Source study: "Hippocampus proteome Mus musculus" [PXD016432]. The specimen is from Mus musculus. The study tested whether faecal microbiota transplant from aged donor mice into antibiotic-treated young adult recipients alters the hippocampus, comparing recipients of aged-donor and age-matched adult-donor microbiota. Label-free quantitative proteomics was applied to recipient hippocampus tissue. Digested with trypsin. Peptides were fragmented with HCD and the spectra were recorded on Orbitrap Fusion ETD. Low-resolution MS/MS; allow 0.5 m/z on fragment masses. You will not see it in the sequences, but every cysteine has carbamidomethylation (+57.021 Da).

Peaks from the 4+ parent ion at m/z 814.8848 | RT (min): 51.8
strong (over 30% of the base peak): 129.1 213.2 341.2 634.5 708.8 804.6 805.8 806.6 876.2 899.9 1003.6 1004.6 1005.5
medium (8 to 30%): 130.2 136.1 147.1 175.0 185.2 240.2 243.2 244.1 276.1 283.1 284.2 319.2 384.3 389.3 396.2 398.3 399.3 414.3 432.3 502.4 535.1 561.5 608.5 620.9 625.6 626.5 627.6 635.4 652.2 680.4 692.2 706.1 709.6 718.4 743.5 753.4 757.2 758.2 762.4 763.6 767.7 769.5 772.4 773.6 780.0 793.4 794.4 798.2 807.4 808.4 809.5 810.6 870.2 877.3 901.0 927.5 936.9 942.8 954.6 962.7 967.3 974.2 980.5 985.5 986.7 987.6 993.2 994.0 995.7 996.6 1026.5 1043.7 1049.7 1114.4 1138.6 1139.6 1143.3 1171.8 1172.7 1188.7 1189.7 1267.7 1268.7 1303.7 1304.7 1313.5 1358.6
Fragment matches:
147.1 → y1+ +K
244.1 → y2+ +P
341.2 → y3+ +P
769.5 → y6+ +YQH
985.5 → y8+ +DT
1267.7 → y11+ +PGQ
634.5 → y11++
993.2 → y17++
1049.7 → y18++ +L
1114.4 → y19++ +E
1171.8 → y20++ +D
876.2 → y23+++ +PDA
319.2 → b2+ +[Carbamyl]-FK
432.3 → b3+ +L
561.5 → b4+ +E
806.6 → b14++
995.7 → b17++ +DFD
129.1 → y1-H2O+
810.6 → p-H2O++++
136.1 → immonium Y
Match: [Carbamyl]-FKLEAPDADELPRSDFDPGQDTYQHPPK
Probability: 0.85
Elemental formula: C144H210N38O49
Mass error: -0.2 ppm
Matched intensity: 26%
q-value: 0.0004
From protein: Aconitate hydratase, mitochondrial (Aco2, Q99KI0)
Stretches of unproven order: F1-K2, P6-A8, P12-S14, D15-D17, P18-Q20, D21-T22, Y23-H25